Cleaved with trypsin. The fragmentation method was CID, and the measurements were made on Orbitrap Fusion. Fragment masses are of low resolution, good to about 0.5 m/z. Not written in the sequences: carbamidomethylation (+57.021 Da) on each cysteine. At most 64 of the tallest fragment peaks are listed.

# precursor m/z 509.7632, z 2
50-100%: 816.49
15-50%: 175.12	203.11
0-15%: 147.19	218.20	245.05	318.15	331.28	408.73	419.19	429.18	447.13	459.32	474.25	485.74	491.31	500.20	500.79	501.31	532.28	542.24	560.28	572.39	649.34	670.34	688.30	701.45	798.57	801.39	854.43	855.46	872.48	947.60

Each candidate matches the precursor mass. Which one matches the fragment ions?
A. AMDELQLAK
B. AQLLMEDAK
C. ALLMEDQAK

A.

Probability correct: 0.99
Ion assignments: y7 816.49, b2 203.11, a2 175.12, y4 459.32, b8 872.48, y5 572.39, y6 701.45, y3 331.28, y8++ 474.25, b7 801.39, precursor-H2O++ 500.79, b5 560.28, b6 688.30, y2 218.20, b4 447.13, b3 318.15, b4-H2O 429.18, y1 147.19, b5-H2O 542.24, b6-H2O 670.34, b8-H2O 854.43